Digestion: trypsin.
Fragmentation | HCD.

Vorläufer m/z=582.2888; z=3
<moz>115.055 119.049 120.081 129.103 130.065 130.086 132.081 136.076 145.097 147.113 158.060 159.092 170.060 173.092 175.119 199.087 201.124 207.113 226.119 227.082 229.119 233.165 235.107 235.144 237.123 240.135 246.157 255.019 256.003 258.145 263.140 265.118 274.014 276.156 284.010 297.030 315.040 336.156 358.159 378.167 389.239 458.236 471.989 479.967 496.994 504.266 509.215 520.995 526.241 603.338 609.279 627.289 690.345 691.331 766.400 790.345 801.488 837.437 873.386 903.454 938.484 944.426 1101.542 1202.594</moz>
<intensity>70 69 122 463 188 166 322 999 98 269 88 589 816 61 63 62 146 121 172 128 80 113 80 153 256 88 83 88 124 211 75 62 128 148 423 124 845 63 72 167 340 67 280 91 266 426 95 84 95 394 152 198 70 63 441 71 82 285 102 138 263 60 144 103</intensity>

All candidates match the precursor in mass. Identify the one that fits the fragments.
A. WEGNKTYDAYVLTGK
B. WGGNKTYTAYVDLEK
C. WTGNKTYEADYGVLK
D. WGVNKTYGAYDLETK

Answer: B
The number of matched b and y ions is 1 for A, 10 for B, 2 for C and 1 for D.

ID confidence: almost certain, 99%
Interpreted peaks: 129.103 [y1-H2O]; 130.086 [y1-NH3]; 136.076 [imm Y]; 145.097 [int. TA-CO]; 147.113 [y1]; 159.092 [imm W]; 173.092 [int. TA]; 201.124 [int. DL-CO]; 207.113 [int. AY-CO]; 229.119 [int. DL]; 235.107 [int. AY]; 235.144 [int. YV-CO]; 237.123 [int. TY-CO]; 258.145 [y2-H2O]; 263.140 [int. YV]; 265.118 [int. TY]; 276.156 [y2]; 336.156 [int. YTA]; 358.159 [int. DLE]; 378.167 [int. YVD]; 389.239 [y3]; 504.266 [y4]; 526.241 [b5-NH3]; 603.338 [y5]; 627.289 [b6-NH3]; 766.400 [y6]; 790.345 [b7-NH3]; 837.437 [y7]; 938.484 [y8]; 1101.542 [y9]; 1202.594 [y10]